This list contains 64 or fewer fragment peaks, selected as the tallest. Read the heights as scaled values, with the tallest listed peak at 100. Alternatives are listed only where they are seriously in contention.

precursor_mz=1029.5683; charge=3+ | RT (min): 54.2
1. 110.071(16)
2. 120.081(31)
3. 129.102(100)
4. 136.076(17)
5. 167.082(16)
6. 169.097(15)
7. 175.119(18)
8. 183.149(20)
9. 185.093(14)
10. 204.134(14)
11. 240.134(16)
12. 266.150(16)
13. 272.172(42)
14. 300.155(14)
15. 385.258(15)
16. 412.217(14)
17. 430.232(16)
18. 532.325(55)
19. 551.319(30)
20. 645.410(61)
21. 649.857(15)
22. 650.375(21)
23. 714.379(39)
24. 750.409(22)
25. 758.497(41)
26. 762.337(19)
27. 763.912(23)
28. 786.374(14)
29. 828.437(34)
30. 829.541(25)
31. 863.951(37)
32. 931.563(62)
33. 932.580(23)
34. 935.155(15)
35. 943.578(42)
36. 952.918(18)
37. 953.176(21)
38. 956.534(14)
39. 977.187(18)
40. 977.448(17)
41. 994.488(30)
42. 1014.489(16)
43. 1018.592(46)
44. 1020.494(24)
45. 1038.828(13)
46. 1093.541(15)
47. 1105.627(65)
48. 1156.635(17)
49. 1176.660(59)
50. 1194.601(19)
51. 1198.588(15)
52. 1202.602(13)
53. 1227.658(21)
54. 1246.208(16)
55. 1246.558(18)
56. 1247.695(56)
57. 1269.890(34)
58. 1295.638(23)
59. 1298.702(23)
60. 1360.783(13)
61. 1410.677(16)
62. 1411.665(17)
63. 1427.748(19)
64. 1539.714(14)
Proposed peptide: GVSSVVIGTRAEAAEVEAIAASSPLAVSFLGK
ID confidence: 99%
Formula: C136H228N36O45
Error: +5.5 ppm
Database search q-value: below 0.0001
From protein: Glycosyl transferase family 9 (Amuc_0755, B2UQ56)
Position in protein: 198-229
Precursor neutral mass: 3085.683 Da
Marked peaks: 204.134 (y2); 551.319 (y5); 931.563 (y9); 1018.592 (y10); 1105.627 (y11); 1176.660 (y12); 1247.695 (y13); 1360.783 (y14); 430.232 (b5); 1156.635 (b12); 1227.658 (b13); 1298.702 (b14); 649.857 (b14^2); 1427.748 (b15); 714.379 (b15^2); 763.912 (b16^2); 828.437 (b17^2); 863.951 (b18^2); 412.217 (b5-H2O); 129.102 (a2); 167.082 (int(SP-H2O)); 185.093 (int(SP)); 300.155 (int(AEV)); 120.081 (imm. F)

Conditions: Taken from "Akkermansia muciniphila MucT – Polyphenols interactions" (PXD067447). The sample was taken from Akkermansia muciniphila ATCC BAA-835. Conditions of this sample: strain: MucT (ATCC BAA-835); material: cells; medium: basal medium; treatment: vehicle control; time: 21 h. The peptides come from proteins digested with trypsin. The mass spectrometer used was Orbitrap Exploris 480, with HCD as the fragmentation method.